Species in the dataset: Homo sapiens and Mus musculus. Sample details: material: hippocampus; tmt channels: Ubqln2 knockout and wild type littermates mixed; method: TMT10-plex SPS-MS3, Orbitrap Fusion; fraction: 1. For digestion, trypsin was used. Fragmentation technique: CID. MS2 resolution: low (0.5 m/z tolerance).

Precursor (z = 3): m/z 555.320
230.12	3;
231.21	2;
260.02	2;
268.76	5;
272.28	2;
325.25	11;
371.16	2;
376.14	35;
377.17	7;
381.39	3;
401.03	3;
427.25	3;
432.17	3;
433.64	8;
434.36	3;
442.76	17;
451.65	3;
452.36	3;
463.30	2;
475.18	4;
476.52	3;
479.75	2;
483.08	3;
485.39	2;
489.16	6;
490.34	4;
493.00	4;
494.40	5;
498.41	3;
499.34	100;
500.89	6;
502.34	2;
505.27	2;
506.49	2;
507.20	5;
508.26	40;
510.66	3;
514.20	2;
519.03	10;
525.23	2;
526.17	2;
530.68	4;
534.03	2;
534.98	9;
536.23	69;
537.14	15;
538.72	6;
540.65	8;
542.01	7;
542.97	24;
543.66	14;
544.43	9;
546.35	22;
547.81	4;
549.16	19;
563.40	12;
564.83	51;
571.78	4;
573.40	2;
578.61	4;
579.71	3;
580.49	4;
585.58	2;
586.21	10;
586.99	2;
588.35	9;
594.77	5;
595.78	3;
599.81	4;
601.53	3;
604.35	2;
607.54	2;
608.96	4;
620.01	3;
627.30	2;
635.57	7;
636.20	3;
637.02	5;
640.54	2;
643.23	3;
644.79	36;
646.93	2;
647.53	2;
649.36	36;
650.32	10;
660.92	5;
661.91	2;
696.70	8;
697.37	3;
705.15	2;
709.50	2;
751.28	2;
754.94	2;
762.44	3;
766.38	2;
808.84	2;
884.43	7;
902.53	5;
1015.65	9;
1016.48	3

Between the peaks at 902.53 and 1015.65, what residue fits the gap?
Gap: 113.12 | Match: leucine or isoleucine (L/I) | Residue mass: 113.08

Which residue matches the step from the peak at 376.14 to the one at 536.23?
The distance between the peaks is 160.09, which fits the residue mass of cysteine (C) with carbamidomethylation, 160.03.

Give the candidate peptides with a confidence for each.
- [TMT6plex]-NQDLTTILC[Carbamidomethyl]K[TMT6plex] - 99%

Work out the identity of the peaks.
376.14 -> y1, 536.23 -> y2, 649.36 -> y3, 325.25 -> y3++, 762.44 -> y4, 902.53 -> b6, 1015.65 -> b7, 508.26 -> b7++, 564.83 -> b8++, 644.79 -> b9++, 442.76 -> b6-H2O++, 499.34 -> b7-H2O++, 377.17 -> y1 isotope, 537.14 -> y2 isotope, 650.32 -> y3 isotope, 1016.48 -> b7 isotope

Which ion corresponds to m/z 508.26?
The peak at m/z 508.26 comes from b7++, that is, the first 7 residues (NQDLTTI), charge 2+.

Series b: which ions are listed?
b6, b7, b8 and b9.

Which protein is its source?
Plexin-C1 (PLXNC1, O60486, Homo sapiens), residues 899 to 908 (other genes whose proteins hold it: 1).